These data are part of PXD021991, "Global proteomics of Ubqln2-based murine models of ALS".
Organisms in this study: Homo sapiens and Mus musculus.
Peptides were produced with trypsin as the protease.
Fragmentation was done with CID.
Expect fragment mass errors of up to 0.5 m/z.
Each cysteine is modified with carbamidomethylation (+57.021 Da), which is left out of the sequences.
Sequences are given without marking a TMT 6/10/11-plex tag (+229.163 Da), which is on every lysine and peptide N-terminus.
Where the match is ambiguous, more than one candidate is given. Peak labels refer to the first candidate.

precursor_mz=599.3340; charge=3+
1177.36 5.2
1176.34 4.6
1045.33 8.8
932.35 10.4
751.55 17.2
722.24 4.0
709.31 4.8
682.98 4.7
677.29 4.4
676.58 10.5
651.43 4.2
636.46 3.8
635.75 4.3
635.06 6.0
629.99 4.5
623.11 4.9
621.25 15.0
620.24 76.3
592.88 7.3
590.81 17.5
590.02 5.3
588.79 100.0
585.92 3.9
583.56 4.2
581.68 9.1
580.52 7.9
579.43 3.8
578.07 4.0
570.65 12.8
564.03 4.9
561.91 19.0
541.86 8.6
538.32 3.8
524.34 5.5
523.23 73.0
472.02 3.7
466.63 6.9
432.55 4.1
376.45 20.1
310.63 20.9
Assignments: 523.23 is y2, 620.24 is y3, 310.63 is y3(2+), 751.55 is y4, 581.68 is y8(2+), 635.06 is b4, 722.24 is b5, 932.35 is b7, 466.63 is b7(2+), 1045.33 is b8, 1176.34 is b9, 588.79 is b9(2+), 376.45 is y4(2+) or y1, 524.34 is y2 13C, 621.25 is y3 13C
Best hit: SASCSPIIMPFK
Certainty: near certain
Lower-ranked matches: none
PTMs: only the fixed ones; Share of listed intensity explained: 70%; Backbone bonds with an ion: 6 of 11; Protein match: Isoform 2 of Ensconsin (Map7, O88735-2); Measured neutral mass: 1794.980 Da; Residues the ladder does not order: S1-C4, P6-I7, F11-K12